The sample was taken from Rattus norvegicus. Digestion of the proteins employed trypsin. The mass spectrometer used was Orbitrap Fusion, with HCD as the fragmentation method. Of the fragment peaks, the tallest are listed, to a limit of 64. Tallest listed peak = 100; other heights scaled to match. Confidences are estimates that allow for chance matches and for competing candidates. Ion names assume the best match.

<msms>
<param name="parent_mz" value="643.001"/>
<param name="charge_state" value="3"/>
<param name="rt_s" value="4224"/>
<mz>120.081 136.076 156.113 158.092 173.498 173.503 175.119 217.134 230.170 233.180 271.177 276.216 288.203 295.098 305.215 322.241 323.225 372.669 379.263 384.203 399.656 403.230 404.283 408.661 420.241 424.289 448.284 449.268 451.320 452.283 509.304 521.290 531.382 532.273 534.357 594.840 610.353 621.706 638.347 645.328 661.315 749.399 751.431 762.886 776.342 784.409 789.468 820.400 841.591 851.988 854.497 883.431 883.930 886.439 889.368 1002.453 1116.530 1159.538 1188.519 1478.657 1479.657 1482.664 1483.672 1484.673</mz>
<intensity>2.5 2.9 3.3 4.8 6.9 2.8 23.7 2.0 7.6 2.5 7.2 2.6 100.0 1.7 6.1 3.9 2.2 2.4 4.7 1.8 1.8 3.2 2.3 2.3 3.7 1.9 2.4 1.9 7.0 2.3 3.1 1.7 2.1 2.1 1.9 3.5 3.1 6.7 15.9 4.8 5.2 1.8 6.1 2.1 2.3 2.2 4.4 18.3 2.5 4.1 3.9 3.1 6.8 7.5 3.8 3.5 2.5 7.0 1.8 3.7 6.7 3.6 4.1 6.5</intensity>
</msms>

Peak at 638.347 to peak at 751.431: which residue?
Spacing 113.084 -> leucine or isoleucine (L/I), residue mass 113.084.

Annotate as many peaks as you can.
{"y1 +R": 175.119, "y2 +L": 288.203, "y3 +D": 403.230, "y4 +E": 532.273, "y5 +E": 661.315, "y6 +D": 776.342, "y10++": 645.328, "b1 +(+304.21)-F": 452.283, "b2 +G": 509.304, "b3 +E": 638.347, "b4 +I": 751.431, "b10++": 762.886, "b11++ +D": 820.400, "y1-NH3": 158.092, "y2-NH3": 271.177, "y9-NH3": 1159.538, "a1": 424.289, "a3": 610.353, "immonium F": 120.081, "cleaved tag": 305.215}

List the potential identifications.
* (+304.21)-FGEIPFRDEEDLR [very high]

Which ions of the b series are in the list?
b1, b2, b3, b4, b10 and b11.

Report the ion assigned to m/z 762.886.
The ion b10++ gives the peak at m/z 762.886; it corresponds to the first 10 residues (FGEIPFRDEE), charge 2+.